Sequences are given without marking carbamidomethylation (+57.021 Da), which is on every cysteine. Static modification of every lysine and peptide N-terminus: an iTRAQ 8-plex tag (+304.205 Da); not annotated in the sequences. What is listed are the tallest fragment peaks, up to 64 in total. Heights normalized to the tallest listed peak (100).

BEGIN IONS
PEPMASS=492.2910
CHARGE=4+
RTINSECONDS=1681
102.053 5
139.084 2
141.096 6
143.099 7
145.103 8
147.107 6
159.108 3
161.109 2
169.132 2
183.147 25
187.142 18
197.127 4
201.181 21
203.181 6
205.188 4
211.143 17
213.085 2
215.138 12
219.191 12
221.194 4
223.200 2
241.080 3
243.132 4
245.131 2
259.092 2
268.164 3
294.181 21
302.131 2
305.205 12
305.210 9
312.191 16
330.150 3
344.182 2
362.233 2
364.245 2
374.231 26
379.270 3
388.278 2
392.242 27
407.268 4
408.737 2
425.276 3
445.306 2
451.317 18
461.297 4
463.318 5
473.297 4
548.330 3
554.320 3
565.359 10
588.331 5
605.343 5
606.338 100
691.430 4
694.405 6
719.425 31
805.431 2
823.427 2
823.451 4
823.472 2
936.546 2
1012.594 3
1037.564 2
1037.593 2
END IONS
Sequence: SVDLPLTLEENK
Assignment confidence: 99%
Mods: only the fixed ones
Chemical formula: C73[13C]14H148N20[15N]2O28
Error: +5.3 ppm
Explained intensity: 69%
Bond coverage: 9 of 11
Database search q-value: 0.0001
Neutral mass: 1965.135 Da
Order not fixed by the main ion series: V2-D3, P5-L6
Assigned peaks: 606.338 [b3], 719.425 [b4], 392.242 [b1], 183.147 [int LP-CO], 294.181 [int PLT-H2O], 451.317 [y1], 187.142 [int LT-CO], 211.143 [int LP], 312.191 [int PLT], 215.138 [int LT], 565.359 [y2], 305.210 [tag ion], 694.405 [y3], 463.318 [a2], 588.331 [b3-H2O], 102.053 [Imm-E], 243.132 [int LE], 691.430 [a4], 473.297 [b2-H2O], 823.451 [y4], 197.127 [int LT-H2O], 1012.594 [b7-H2O], 241.080 [int EE-H2O], 554.320 [int PLTLE], 425.276 [int LPLT], 548.330 [y2-NH3], 805.431 [y4-H2O], 936.546 [y5], 364.245 [a1], 344.182 [int TLE], 259.092 [int EE], 1037.564 [y6]

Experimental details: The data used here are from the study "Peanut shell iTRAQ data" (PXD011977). The biological material was derived from Arachis hypogaea. Protein digestion was performed with trypsin. Data acquired on TripleTOF 5600.